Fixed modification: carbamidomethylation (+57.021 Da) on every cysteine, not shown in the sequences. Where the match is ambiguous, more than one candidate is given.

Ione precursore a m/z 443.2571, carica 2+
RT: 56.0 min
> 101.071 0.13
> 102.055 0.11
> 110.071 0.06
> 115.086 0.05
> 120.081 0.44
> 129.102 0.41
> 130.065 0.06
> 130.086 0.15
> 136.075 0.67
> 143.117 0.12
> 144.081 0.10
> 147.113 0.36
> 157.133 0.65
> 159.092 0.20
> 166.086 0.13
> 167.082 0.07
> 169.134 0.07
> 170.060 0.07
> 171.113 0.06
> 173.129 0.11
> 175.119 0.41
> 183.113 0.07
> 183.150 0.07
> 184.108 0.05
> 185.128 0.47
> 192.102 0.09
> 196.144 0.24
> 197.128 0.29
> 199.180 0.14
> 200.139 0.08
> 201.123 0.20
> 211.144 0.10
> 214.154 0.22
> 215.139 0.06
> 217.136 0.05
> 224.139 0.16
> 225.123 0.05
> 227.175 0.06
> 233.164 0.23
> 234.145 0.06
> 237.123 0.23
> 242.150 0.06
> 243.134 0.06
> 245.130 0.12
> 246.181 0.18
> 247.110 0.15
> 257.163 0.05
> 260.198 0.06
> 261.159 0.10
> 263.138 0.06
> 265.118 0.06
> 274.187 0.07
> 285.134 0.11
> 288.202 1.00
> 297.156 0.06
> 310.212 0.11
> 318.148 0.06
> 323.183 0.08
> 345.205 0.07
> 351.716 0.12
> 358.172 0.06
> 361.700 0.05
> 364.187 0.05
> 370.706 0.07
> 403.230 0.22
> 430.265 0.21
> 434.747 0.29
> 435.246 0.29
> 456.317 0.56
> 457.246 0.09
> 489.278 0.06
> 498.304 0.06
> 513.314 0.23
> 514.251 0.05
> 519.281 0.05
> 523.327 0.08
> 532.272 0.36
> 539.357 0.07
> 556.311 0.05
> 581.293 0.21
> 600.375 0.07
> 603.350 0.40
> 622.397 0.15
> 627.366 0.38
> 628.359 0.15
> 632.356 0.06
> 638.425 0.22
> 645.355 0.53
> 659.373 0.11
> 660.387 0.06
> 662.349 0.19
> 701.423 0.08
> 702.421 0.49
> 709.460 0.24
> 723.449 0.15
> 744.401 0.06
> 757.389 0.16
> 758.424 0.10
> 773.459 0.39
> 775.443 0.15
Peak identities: 147.113 is y1+, 246.181 is y2+, 265.118 is b2+, 364.187 is b3+, 129.102 is y1-H2O+, 130.086 is y1-NH3+, 247.110 is b2-H2O+, 237.123 is a2+, 434.747 is precursor-NH3++, 136.075 is immonium Y, 435.246 is precursor-NH3++ iso1
Ranking:
  YTVYIVK 0.90
PTMs: none | Theoretical neutral mass: 884.5008 Da | Mass error: -1.2 ppm | Intensity explained: 16% | Bond coverage: 4 of 6 | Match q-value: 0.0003 | Precursor neutral mass: 884.500 Da | Order not fixed by the main ion series: Y1-T2, Y4-I5

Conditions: Enzyme: trypsin. The fragmentation method was HCD, and the measurements were made on Orbitrap Exploris 480.